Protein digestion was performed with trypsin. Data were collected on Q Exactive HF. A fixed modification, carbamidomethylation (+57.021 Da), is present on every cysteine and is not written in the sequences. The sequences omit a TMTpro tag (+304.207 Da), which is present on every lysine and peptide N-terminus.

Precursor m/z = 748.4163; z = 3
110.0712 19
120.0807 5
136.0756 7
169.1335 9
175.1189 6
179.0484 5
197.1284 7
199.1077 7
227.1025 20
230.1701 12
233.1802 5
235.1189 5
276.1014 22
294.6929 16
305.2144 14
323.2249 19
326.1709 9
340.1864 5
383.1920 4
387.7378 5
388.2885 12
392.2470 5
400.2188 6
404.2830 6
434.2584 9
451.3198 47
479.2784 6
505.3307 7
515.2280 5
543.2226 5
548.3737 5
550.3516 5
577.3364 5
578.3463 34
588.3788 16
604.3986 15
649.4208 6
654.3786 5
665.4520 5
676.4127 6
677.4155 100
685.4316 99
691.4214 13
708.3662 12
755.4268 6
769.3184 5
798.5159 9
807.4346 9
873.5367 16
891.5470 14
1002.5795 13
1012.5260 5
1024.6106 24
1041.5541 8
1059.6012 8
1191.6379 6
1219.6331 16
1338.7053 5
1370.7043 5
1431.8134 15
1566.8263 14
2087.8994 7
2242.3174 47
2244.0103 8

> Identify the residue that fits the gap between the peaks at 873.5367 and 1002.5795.
The step is 129.0428; glutamate (E) has residue mass 129.0426 and matches it.

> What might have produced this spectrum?
SSVVPVEGCPELPHK
Est. probability: 99%
Other candidates: none found

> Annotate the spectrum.
677.4155 b4 | 685.4316 y3 | 451.3198 y1 | 578.3463 b3 | 1024.6106 y6 | 227.1025 internal PE | 110.0712 H immonium | 294.6929 y2(2+) | 873.5367 b6 | 588.3788 y2 | 1219.6331 b9 | 305.2144 whole tag | 1566.8263 y11 | 1002.5795 b7 | 798.5159 y4 | 169.1335 internal VP-CO | 326.1709 internal PVE | 1059.6012 b8 | 199.1077 internal PE-CO | 197.1284 internal VP | 649.4208 a4 | 1191.6379 a9 | 479.2784 b2 | 340.1864 internal PEL | 235.1189 internal PH | 550.3516 a3 | 1370.7043 y9 | 392.2470 b1 | 543.2226 internal PVEGC | 383.1920 internal PVEG